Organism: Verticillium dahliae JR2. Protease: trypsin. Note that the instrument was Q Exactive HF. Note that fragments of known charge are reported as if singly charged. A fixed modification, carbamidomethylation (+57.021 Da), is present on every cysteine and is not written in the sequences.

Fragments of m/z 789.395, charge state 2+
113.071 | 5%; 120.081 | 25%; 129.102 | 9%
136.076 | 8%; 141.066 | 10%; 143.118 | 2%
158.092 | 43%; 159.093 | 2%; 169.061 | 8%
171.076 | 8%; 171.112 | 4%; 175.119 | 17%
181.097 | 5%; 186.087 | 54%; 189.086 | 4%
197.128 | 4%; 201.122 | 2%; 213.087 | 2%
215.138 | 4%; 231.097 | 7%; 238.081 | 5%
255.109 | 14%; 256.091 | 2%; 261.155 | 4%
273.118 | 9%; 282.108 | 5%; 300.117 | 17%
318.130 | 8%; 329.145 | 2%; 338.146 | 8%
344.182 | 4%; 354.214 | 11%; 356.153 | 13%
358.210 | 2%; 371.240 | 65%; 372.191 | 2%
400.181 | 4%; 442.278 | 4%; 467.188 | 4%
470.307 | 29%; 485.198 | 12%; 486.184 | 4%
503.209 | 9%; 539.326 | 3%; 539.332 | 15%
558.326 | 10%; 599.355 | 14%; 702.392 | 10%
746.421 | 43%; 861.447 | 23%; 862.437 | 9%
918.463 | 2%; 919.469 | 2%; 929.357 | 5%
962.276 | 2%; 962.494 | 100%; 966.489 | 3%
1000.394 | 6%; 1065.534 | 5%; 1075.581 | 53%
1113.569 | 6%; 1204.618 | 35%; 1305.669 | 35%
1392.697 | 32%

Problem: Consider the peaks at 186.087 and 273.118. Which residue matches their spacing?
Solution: Gap: 87.031 | Match: serine (S) | Residue mass: 87.032

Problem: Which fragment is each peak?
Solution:
ion	m/z
y1 +R	175.119
y3 +PV	371.240
y4 +V	470.307
y5 +E	599.355
y6 +F	746.421
y7 +D	861.447
y8 +T	962.494
y9 +I	1075.581
y10 +E	1204.618
y11 +T	1305.669
y12 +S	1392.697
b2 +NA	186.087
b3 +S	273.118
b5 +TE	503.209
y3-17	354.214
b2-17	169.061
b3-18	255.109
b3-17	256.091
b4-18	356.153
b5-18	485.198
b5-17	486.184
a2	158.092
internal ST-18	171.076
internal ST	189.086
internal VP	197.128
internal TE-18	213.087
internal IT	215.138
internal TE	231.097
internal STE-18	300.117
internal STE	318.130
internal TEI	344.182
immonium F	120.081

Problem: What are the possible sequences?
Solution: NASTEITDFEVPVR
Confidence in the match: 0.99

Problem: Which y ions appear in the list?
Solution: y1, y3, y4, y5, y6, y7, y8, y9, y10, y11 and y12.

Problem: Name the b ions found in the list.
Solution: b2, b3 and b5.

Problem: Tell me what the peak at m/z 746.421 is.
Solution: What appears at m/z 746.421 is y6, namely the last 6 residues (FEVPVR), charge 1+.